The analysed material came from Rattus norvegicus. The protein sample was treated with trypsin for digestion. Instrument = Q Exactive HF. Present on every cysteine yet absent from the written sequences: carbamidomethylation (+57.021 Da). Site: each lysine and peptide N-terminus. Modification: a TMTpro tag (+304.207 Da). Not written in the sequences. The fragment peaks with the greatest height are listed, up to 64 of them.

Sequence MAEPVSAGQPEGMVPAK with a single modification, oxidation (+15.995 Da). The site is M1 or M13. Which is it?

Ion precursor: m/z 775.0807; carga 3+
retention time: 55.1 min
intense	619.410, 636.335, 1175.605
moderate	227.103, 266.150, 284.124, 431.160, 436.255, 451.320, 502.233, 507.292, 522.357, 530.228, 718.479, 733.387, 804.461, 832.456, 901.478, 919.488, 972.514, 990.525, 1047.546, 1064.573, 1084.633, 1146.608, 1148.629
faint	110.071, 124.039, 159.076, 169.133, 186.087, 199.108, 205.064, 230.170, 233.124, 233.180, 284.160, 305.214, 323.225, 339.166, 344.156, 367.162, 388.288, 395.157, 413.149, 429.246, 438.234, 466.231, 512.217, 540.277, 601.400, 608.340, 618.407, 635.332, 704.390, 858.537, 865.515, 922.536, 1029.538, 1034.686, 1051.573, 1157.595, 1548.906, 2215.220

M13 carries the modification: MAEPVSAGQPEGM(ox)VPAK. When tested against b(3) at 636.335, b(5) at 832.456 and b(9) at 1175.605, the placement at M13 holds and the placement at M1 does not.

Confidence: 99%
Assignments: y(3) at 619.410, b(3) at 636.335, b(9) at 1175.605, b(5) at 832.456, internal PEGM(ox) at 431.160, y(8) at 1148.629, y(1) at 451.320, b(6) at 919.488, internal PEG at 284.124, b(8) at 1047.546, y(4) at 718.479, b(6)-18 at 901.478, b(4) at 733.387, y(8)-64 at 1084.633, b(7) at 990.525, y(2) at 522.357, internal PEGM(ox)V at 530.228, b(7)-18 at 972.514, b(2) at 507.292, b(1) at 436.255, internal EP at 227.103, internal PVS-18 at 266.150, a(5) at 804.461, y(6) at 922.536, y(6)-64 at 858.537, internal GM(ox) at 205.064, a(3) at 608.340, internal SA at 159.076, internal EP-28 at 199.108, whole tag at 305.214, internal PVSAGQ at 540.277, b(9)-18 at 1157.595, internal SAGQ at 344.156, internal GQ at 186.087, internal PVS at 284.160, y(5) at 865.515, b(8)-18 at 1029.538, y(3)-18 at 601.400, y(7) at 1051.573